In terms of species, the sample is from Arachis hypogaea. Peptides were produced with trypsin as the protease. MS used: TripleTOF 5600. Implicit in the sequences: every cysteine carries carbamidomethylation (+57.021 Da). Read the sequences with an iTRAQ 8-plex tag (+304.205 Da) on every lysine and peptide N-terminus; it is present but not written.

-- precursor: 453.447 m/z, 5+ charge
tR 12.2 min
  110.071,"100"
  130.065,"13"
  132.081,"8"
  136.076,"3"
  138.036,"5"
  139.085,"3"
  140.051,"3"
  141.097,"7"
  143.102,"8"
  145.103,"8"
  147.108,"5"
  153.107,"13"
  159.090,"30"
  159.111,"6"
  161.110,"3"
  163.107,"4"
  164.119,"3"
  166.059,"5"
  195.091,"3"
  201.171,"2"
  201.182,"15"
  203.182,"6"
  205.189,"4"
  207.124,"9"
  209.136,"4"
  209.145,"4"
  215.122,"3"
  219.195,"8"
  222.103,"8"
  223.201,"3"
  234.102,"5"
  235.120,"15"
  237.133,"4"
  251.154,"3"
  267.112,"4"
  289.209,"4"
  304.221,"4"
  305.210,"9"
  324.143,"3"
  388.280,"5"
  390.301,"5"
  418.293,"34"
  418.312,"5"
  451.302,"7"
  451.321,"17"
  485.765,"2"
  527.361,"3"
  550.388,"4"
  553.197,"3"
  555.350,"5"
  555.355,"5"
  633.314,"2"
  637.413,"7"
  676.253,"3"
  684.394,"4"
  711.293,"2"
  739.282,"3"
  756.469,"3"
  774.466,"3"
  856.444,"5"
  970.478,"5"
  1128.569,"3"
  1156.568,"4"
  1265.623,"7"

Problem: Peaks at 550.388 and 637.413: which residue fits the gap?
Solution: The gap equals 87.025 and corresponds to serine (S), which has a residue mass of 87.032.

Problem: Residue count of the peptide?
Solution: Its length is 14 residues.

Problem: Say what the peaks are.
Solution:
  451.32 y1
  550.39 y2
  637.41 y3
  774.47 y4
  418.29 b1
  555.36 b2
  684.39 b3
  856.44 b5
  970.48 b6
  1156.57 b7
  756.47 y4-H2O
  390.30 a1
  527.36 a2
  1128.57 a7
  207.12 int. PH-CO
  235.12 int. PH
  237.13 int. HV
  324.14 int. WH
  110.07 Imm-H
  159.09 Imm-W
  305.21 tag ion

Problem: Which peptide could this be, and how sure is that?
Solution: LHEGDNWHVPHSVK 0.99

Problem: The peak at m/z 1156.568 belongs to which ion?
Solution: m/z 1156.568 is assigned as b7, that is, the first 7 residues (LHEGDNW), charge 1+.

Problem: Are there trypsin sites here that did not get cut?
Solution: No missed sites.